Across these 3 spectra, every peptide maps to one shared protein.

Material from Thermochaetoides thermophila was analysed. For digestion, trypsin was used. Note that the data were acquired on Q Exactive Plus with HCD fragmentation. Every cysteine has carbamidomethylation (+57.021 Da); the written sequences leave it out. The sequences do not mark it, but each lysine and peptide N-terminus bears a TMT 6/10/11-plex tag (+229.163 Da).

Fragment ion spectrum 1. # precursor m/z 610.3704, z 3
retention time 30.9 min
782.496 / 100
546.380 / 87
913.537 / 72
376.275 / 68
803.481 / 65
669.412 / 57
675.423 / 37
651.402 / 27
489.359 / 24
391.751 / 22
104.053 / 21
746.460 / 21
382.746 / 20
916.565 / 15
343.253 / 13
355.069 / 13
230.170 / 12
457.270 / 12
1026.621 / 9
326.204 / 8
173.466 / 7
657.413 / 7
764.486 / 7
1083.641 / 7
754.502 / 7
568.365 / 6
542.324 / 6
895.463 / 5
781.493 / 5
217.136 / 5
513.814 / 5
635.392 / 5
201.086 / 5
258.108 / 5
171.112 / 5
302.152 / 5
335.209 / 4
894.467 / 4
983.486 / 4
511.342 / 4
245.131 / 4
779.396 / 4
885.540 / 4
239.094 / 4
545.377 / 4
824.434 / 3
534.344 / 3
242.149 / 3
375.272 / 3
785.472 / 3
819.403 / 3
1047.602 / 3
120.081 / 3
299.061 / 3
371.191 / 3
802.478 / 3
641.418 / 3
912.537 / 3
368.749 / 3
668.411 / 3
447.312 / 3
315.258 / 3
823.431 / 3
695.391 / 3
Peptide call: LPAGTLMLGAEGIK
Estimated probability: 0.99
Fragment assignments:
| m/z | ion |
|---|---|
| 782.496 | b6 |
| 546.380 | y3 |
| 913.537 | b7 |
| 376.275 | y1 |
| 803.481 | y6 |
| 669.412 | b5 |
| 675.423 | y4 |
| 651.402 | b5-H2O |
| 489.359 | y2 |
| 104.053 | Imm-M |
| 746.460 | y5 |
| 916.565 | y7 |
| 343.253 | b1 |
| 230.170 | cleaved tag |
| 1026.621 | b8 |
| 657.413 | y4-H2O |
| 764.486 | b6-H2O |
| 1083.641 | b9 |
| 754.502 | a6 |
| 568.365 | b4 |
| 217.136 | internal LM-CO |
| 201.086 | internal AE |
| 258.108 | internal GAE |
| 171.112 | internal LG |
| 302.152 | internal MLG |
| 511.342 | b3 |
| 245.131 | internal LM |
| 885.540 | a7 |
| 242.149 | internal LGA |
| 785.472 | y6-H2O |
| 1047.602 | y8 |
| 371.191 | internal LGAE |
| 641.418 | a5 |
| 315.258 | a1 |

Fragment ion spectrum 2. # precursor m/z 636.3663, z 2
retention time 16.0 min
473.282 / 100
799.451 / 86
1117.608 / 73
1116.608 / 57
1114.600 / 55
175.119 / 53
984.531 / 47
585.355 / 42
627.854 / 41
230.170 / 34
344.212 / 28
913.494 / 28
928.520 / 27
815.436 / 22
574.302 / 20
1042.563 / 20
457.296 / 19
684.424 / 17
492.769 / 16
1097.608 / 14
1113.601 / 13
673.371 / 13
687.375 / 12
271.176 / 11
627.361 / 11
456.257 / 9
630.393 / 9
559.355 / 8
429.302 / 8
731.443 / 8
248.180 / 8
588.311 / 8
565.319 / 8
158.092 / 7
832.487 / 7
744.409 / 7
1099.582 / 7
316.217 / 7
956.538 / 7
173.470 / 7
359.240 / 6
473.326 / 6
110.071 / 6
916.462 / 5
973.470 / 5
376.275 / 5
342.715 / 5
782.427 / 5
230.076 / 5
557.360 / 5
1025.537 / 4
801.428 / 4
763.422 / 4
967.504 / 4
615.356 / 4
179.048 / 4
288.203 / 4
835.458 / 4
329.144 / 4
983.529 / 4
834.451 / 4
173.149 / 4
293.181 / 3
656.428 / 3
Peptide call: NLQVDNAIR
Estimated probability: 0.99
Fragment assignments:
| m/z | ion |
|---|---|
| 473.282 | y4 |
| 799.451 | b5 |
| 175.119 | y1 |
| 984.531 | b7 |
| 585.355 | b3 |
| 627.854 | prec-NH3++ |
| 230.170 | cleaved tag |
| 344.212 | b1 |
| 913.494 | b6 |
| 928.520 | y8 |
| 815.436 | y7 |
| 457.296 | b2 |
| 684.424 | b4 |
| 1097.608 | b8 |
| 687.375 | y6 |
| 271.176 | y2-NH3 |
| 627.361 | prec-H2O++ |
| 456.257 | y4-NH3 |
| 429.302 | a2 |
| 588.311 | y5 |
| 158.092 | y1-NH3 |
| 316.217 | a1 |
| 956.538 | a7 |
| 359.240 | y3 |
| 782.427 | b5-NH3 |
| 230.076 | internal DN |
| 557.360 | a3 |
| 967.504 | b7-NH3 |
| 288.203 | y2 |
| 329.144 | internal VDN |
| 656.428 | a4 |

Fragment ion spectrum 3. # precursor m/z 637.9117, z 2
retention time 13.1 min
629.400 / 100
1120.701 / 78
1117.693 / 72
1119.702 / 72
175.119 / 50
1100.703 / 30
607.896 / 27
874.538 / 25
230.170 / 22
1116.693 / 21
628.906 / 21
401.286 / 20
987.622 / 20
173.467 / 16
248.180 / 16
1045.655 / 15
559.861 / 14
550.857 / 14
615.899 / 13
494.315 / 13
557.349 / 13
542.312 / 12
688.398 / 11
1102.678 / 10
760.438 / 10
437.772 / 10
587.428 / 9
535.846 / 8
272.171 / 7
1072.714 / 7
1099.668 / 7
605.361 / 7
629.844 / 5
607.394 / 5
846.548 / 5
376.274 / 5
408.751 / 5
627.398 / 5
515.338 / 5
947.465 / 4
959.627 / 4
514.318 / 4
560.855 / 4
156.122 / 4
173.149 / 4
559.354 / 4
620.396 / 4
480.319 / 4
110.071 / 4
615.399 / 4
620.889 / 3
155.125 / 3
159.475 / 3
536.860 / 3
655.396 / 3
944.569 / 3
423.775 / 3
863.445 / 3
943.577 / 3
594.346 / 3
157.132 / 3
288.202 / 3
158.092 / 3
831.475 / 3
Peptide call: KGTELLR
Estimated probability: 0.90
Fragment assignments:
| m/z | ion |
|---|---|
| 629.400 | prec-NH3++ |
| 175.119 | y1 |
| 1100.703 | b6 |
| 874.538 | b4 |
| 230.170 | cleaved tag |
| 628.906 | prec-H2O++ |
| 401.286 | y3 |
| 987.622 | b5 |
| 550.857 | b6++ |
| 494.315 | b5++ |
| 688.398 | y6 |
| 437.772 | b4++ |
| 587.428 | b1 |
| 1072.714 | a6 |
| 846.548 | a4 |
| 959.627 | a5 |
| 288.202 | y2 |
| 158.092 | y1-NH3 |

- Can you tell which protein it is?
  Serine/threonine-protein phosphatase (CTHT_0067500, G0SGT5, Chaetomium thermophilum).

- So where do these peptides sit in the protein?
  NLQVDNAIR (17-25), KGTELLR (108-114), LPAGTLMLGAEGIK (489-502).

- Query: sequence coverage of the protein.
  5% of the protein: 30 of 562 residues.